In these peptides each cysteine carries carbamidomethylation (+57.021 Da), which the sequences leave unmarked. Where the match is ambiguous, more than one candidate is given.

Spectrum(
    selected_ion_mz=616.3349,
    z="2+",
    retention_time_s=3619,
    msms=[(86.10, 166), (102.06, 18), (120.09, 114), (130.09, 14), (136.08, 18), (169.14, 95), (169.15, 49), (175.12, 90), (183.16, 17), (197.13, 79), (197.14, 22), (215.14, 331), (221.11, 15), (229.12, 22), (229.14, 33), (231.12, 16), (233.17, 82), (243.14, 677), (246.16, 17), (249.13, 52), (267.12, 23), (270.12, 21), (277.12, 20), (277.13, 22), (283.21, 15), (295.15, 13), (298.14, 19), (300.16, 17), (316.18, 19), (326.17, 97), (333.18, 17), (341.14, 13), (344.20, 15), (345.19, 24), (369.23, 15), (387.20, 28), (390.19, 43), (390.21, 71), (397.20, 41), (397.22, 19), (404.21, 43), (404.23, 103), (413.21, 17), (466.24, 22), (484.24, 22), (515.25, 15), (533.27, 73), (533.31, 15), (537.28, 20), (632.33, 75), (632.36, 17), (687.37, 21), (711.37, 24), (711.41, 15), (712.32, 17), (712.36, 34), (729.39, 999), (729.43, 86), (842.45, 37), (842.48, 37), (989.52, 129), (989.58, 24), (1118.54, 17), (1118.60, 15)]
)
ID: IEFIPVEASAR
Certainty: confident, 99%
Next best: none
Modified residues: none | Intensity explained: 72% | Cleavages seen: 10 of 10 | Order not fixed by the main ion series: none
Annotation: 175.12 is y1, 246.16 is y2, 333.18 is y3, 404.23 is y4, 533.27 is y5, 632.33 is y6, 729.39 is y7, 842.48 is y8, 989.52 is y9, 1118.60 is y10, 243.14 is b2, 390.21 is b3, 316.18 is y3-NH3, 387.20 is y4-NH3, 515.25 is y5-H2O, 711.37 is y7-H2O, 712.36 is y7-NH3, 413.21 is y8-NH3²⁺, 215.14 is a2, 169.14 is internal-PV-CO, 197.13 is internal-PV, 229.12 is internal-VE, 277.12 is internal-EF, 300.16 is internal-VEA, 326.17 is internal-PVE, 397.22 is internal-PVEA, 484.24 is internal-PVEAS

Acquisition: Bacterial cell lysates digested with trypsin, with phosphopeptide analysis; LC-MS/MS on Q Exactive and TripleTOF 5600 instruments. The proteins had been digested by trypsin.